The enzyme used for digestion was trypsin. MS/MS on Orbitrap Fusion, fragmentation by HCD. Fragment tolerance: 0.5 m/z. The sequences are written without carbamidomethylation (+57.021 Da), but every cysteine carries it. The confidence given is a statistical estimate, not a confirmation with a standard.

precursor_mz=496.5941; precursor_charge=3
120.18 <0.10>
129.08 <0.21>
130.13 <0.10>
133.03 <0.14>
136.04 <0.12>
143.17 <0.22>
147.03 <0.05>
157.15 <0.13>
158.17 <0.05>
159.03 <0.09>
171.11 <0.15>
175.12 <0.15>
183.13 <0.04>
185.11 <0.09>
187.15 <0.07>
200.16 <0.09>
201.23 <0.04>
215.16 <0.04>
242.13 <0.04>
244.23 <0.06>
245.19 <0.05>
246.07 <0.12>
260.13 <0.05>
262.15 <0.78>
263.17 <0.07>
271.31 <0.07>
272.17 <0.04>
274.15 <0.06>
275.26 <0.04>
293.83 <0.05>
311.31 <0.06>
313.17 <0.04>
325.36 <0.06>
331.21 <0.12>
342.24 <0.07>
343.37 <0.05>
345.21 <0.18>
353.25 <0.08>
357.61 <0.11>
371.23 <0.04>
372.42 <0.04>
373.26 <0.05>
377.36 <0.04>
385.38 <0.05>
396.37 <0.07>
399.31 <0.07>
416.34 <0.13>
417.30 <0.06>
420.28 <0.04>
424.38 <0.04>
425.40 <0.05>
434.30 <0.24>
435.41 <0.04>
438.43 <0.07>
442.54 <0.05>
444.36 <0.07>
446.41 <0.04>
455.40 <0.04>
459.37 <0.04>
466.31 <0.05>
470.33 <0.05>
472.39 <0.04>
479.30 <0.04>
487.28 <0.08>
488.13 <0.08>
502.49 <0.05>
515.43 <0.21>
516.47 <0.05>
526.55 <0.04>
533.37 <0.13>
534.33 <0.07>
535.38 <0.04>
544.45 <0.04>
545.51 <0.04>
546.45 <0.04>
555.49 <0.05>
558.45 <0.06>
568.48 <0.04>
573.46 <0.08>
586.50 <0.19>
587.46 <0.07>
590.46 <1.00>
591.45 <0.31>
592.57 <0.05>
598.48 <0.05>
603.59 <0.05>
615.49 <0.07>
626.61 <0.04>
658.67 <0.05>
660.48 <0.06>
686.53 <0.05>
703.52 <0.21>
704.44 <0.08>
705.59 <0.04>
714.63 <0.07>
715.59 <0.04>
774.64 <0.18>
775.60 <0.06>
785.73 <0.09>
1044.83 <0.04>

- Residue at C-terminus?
  R, arginine.

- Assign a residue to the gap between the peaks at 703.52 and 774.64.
  The separation is 71.12, consistent with alanine (A) at residue mass 71.04.

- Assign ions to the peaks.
  175.12 = y1, 262.15 = y2, 377.36 = y3, 434.30 = y4, 533.37 = y5, 590.46 = y6, 703.52 = y7, 774.64 = y8, 171.11 = b2, 331.21 = b3, 444.36 = b4, 515.43 = b5, 586.50 = b6, 357.61 = b7^2, 785.73 = b8, 157.15 = y1-H2O, 143.17 = a2, 416.34 = y4-H2O or a4, 435.41 = y4 isotope, 516.47 = b5 isotope, 587.46 = b6 isotope, 591.45 = y6 isotope, 704.44 = y7 isotope, 775.60 = y8 isotope

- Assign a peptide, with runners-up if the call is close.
  * AVCLAAQAIGVGDSR (very strong, 99%)

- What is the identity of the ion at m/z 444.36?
  m/z 444.36 = b4; the first 4 residues (AVCL), charge 1+.

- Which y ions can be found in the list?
  y1, y2, y3, y4, y5, y6, y7 and y8.